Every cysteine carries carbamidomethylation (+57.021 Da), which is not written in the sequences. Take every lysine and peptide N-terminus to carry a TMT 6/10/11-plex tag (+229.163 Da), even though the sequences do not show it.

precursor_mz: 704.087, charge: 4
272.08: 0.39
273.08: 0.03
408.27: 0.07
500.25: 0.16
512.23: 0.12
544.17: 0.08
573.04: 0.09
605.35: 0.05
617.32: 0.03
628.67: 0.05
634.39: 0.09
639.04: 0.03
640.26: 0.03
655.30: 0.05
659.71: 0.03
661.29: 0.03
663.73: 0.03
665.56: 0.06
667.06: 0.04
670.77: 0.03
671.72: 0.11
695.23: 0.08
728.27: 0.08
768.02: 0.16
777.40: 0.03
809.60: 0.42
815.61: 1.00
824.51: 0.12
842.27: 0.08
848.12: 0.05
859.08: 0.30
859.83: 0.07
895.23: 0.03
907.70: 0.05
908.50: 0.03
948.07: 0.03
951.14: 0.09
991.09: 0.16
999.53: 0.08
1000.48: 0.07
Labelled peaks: none
Best candidate: unassigned
Precursor neutral mass: 2812.319 Da

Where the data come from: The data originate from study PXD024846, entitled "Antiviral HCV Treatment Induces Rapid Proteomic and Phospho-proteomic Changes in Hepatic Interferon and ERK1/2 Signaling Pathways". The sample derives from Homo sapiens. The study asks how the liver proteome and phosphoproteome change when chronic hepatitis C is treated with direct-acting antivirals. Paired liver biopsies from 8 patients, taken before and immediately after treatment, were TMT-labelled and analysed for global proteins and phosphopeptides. Experimental condition: material: liver biopsy; clinical group: chronic hepatitis C virus infection; treatment: before and after direct-acting antiviral therapy mixed in TMT plex. The data come from Orbitrap Fusion. Fragment m/z values are accurate only to about 0.5.